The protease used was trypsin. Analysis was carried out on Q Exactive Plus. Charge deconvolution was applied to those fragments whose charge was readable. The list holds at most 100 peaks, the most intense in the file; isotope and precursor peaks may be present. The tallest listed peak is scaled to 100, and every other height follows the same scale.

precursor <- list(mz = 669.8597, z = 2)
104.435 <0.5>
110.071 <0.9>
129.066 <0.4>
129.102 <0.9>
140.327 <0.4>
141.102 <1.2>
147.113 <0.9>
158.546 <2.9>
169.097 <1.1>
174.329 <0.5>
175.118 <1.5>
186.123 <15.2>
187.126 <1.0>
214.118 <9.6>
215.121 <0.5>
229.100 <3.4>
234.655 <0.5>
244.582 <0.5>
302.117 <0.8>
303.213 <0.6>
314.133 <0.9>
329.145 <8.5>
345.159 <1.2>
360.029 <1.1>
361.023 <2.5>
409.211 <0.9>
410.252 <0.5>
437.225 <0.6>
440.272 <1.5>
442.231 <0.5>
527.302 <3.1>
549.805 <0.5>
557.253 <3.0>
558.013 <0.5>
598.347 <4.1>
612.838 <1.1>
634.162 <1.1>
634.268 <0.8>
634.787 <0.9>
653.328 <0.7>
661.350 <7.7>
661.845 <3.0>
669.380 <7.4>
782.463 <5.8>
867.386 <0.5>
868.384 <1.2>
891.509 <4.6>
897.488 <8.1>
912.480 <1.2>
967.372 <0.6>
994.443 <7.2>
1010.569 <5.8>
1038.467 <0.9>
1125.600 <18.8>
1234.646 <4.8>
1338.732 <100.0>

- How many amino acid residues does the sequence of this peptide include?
  The peptide has 12 residues.

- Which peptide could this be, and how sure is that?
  {"NVDLDLAASHRK": "99%"}

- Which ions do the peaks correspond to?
  110.071 imm H, 129.102 y1-18, 147.113 y1, 186.123 a2, 187.126 a2 M+1, 214.118 b2, 215.121 b2 M+1, 303.213 y2, 329.145 b3, 440.272 y3, 442.231 b4, 527.302 y4, 557.253 b5, 598.347 y5, 612.838 y11^2+, 661.350 precursor-17^2+, 782.463 y7, 897.488 y8, 1010.569 y9, 1125.600 y10

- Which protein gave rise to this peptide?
  Probable E3 ubiquitin-protein ligase HERC1 (HERC1, Q15751), residues 1533 to 1544.

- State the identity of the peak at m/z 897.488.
  The peak at m/z 897.488 comes from y8, that is, the last 8 residues (DLAASHRK), charge 1+.